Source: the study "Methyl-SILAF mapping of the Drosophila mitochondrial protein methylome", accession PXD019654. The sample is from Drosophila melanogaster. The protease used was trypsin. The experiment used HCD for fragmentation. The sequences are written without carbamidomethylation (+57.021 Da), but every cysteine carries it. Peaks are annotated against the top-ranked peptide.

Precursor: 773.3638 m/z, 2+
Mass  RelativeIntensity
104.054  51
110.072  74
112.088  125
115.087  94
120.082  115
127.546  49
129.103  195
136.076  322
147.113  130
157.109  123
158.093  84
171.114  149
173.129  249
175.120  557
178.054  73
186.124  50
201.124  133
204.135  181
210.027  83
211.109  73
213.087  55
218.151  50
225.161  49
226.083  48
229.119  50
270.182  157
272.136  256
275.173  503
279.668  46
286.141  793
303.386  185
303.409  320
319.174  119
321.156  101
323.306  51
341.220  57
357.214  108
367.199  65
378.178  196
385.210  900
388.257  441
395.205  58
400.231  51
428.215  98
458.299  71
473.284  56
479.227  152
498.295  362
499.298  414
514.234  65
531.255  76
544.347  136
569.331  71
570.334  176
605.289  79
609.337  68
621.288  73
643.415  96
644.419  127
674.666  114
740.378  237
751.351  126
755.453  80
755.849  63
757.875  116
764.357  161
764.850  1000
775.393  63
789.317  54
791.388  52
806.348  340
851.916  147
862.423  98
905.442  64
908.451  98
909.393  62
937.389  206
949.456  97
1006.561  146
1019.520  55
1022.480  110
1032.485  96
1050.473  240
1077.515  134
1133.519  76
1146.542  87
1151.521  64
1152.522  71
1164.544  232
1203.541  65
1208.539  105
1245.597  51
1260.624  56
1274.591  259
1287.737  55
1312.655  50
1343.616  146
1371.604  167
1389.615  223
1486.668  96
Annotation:
104.054,imm M
112.088,imm R-NH3
136.076,imm Y
157.109,y1-H2O+
158.093,y1-NH3+
175.120,y1+
272.136,b2+
321.156,y2-NH3+
378.178,y3-NH3+
395.205,y3+
479.227,y4-NH3+
514.234,b5+
609.337,y5+
740.378,y6+
764.357,p-H2O++
764.850,p-NH3++
789.317,b7-NH3+
806.348,b7+
909.393,a8+
937.389,b8+
1022.480,a9+
1032.485,y8+
1050.473,b9+
1133.519,b10-H2O+
1151.521,b10+
1152.522,b10+ isotope
1203.541,y10+
1208.539,b11+
1274.591,y11+
1343.616,a12+
1371.604,b12+
1389.615,y12+
Top hit: RDAGNYEMITGYR - near certain
Modifications: none; Formula: C65H100N20O22S; Share of listed intensity explained: 38%; Cleavages seen: 10 of 12; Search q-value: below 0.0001; From protein: Glutamate dehydrogenase, mitochondrial (Gdh, P54385); Location: 115-127; Measured neutral mass: 1544.713 Da; Residues the ladder does not order: G4-N5, Y6-E7